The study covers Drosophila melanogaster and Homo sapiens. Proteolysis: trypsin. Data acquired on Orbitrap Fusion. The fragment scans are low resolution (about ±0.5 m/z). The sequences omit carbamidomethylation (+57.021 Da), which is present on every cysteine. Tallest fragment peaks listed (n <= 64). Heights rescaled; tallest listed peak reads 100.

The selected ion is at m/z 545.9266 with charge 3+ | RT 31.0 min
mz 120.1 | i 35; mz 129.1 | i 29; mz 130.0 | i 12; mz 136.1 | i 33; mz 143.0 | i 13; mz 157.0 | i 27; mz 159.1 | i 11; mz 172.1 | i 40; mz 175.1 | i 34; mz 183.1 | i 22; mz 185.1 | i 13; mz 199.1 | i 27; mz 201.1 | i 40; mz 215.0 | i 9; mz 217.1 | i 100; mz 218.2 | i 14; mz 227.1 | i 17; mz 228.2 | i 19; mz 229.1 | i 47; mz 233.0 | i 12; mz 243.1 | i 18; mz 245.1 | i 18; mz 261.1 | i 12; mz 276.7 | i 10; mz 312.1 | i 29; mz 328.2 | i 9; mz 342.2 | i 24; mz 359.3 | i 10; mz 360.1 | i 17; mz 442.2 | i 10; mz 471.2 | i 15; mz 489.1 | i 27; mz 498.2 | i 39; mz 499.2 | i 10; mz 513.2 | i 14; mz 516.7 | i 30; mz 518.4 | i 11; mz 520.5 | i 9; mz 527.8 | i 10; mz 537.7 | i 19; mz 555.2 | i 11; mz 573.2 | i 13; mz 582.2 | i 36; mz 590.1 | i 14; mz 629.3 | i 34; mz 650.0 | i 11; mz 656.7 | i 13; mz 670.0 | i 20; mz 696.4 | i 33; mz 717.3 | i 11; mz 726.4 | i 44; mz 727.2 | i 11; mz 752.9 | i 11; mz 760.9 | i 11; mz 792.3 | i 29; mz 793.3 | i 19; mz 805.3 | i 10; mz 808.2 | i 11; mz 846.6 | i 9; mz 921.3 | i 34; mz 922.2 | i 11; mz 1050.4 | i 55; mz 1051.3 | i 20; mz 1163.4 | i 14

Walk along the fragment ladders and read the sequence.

A neutral mass of 1634.758 Da follows from the precursor at m/z 545.9266 with charge 3+.

y series | from C-terminus | start H2O + H+ (19.018):
y1 175.1: +156.1 = R
y2 312.1: +137.0 = H
y3 498.2: +186.1 = W
y4 629.3: +131.1 = M
y5 792.3: +163.0 = Y
y6 921.3: +129.0 = E
y7 1050.4: +129.1 = E
y8 1163.4: +113.0 = L/I
Spacing between the final y ion and MH+: 472.4 = a gap, left open

From a start of one proton (1.007), the b ions read from the N-terminal end:
b2 245.1: +244.1 = tentatively D + E, or F + P, or L/I + M, or M(+15.99) + P, order unknown
b3 360.1: +115.0 = D

Across the two ladders, b 360.1 to the complement of y 1163.4: 113.3 = L/I

Result: {244.1}DLLEEYMWHR, incomplete where a mass is shown. Leu and Ile weigh the same, so both are written L.

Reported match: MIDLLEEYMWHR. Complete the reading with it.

The gap of 244.1 is MI, calculated 244.125.
Calculated mass 1634.759 Da; observed 1634.758 Da.

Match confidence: firm
Identified fragments: y1 175.1, y2 312.1, y3 498.2, y4 629.3, y5 792.3, y6 921.3, y7 1050.4, y8 1163.4, y8^2 582.2, y10^2 696.4, y11^2 752.9, b2 245.1, b3 360.1, b2-H2O 227.1, a2 217.1, y1-H2O or y2^2 157.0, immonium Y 136.1, immonium W 159.1, y3 13C 499.2, y5 13C 793.3, y6 13C 922.2, y7 13C 1051.3